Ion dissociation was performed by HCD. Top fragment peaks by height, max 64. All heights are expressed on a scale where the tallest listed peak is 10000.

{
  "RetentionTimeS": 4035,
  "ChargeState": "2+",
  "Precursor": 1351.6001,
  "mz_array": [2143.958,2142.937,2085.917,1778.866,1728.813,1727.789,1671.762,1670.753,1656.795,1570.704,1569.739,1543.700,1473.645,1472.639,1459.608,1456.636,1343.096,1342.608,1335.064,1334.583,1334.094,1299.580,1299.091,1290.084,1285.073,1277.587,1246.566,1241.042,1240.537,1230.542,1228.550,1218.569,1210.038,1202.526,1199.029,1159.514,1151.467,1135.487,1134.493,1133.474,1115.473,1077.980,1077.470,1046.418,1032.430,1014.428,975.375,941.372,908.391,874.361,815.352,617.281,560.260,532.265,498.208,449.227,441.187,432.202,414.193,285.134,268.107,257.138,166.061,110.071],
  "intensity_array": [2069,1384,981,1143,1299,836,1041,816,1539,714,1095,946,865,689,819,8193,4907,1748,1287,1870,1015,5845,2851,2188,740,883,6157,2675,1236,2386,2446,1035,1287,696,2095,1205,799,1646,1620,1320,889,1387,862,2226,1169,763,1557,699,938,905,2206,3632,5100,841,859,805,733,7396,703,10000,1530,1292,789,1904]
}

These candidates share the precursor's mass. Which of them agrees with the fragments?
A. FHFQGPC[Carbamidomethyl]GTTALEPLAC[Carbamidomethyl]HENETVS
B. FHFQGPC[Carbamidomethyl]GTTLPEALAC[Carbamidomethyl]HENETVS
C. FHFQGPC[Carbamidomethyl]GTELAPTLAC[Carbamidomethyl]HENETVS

B, i.e. FHFQGPC[Carbamidomethyl]GTTLPEALAC[Carbamidomethyl]HENETVS.

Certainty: 99%
Explained peaks: 110.07 Imm-H, 257.14 a2+, 285.13 b2+, 414.19 b3-H2O+, 432.20 b3+, 532.27 a4+, 560.26 b4+, 617.28 b5+, 815.35 y7+, 874.36 b7+, 975.38 y8+, 1014.43 b9-H2O+, 1032.43 b9+, 1046.42 y9+, 1077.47 b19++, 1077.98 b19++ isotope, 1115.47 b10-H2O+, 1133.47 b10+, 1134.49 b20++, 1159.51 y10+, 1199.03 b21++, 1218.57 a11+, 1228.55 b11-H2O+, 1230.54 y11+, 1240.54 b22-H2O++, 1241.04 b22-NH3++, 1246.57 b11+, 1290.08 b23-H2O++, 1299.09 b23++, 1342.61 parent-H2O++, 1343.10 parent-NH3++, 1456.64 y13+, 1472.64 b13+, 1473.65 b13+ isotope, 1543.70 b14+, 1569.74 y14+, 1656.80 b15+, 1670.75 y15+, 1671.76 y15+ isotope, 1727.79 b16+, 2085.92 y19+, 2142.94 y20+, 2143.96 y20+ isotope